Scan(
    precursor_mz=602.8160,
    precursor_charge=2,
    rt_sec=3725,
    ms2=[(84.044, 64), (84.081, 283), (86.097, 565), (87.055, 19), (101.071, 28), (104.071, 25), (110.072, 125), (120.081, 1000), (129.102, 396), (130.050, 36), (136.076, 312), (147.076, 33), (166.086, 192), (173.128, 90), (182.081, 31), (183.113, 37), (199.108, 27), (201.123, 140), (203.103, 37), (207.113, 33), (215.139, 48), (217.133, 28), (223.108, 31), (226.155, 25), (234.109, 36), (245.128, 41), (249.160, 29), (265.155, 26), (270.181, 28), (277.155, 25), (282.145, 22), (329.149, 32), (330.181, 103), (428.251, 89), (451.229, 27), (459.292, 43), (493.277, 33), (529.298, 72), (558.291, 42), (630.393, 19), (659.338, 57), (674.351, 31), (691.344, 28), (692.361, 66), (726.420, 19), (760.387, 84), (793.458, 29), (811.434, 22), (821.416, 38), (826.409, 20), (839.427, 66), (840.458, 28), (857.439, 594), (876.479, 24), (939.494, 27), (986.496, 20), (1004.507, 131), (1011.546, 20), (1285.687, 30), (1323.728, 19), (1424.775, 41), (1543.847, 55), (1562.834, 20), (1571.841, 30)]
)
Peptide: LSFPTTKTYF
P(correct): 99%
Chemical formula: C59H85N11O16
Ion assignments:
| m/z | ion |
|---|---|
| 84.081 | imm(K-NH3) |
| 86.097 | imm(L/I) |
| 120.081 | imm(F) |
| 136.076 | imm(Y) |
| 166.086 | y1 |
| 173.128 | a2 |
| 183.113 | b2-H2O |
| 199.108 | internal PT |
| 201.123 | b2 |
| 203.103 | internal TT |
| 217.133 | internal FP-CO |
| 245.128 | internal FP |
| 329.149 | y2 |
| 330.181 | b3-H2O |
| 428.251 | internal PTTK |
| 529.298 | internal PTTKT |
| 558.291 | y4 |
| 659.338 | y5 |
| 692.361 | internal PTTKTY |
| 760.387 | y6 |
| 839.427 | y7-H2O |
| 857.439 | y7 |
| 876.479 | b8 |
| 986.496 | y8-H2O |
| 1004.507 | y8 |

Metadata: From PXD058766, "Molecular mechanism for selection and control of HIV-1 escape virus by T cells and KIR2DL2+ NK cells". The study covers Homo sapiens and Human immunodeficiency virus 1. The sample: strain: CD4.221-C*12:02; material: B lymphoblastoid cells; treatment: HIV-1 NL4-3 PolV472A infection; genotype: virus Pol V472A mutant; time: 3 days post infection; extract: HLA class I peptides (W6/32 immunoprecipitation); fraction: even fraction pool. Enzyme: none (no digestion step). MS/MS acquired on Q Exactive HF.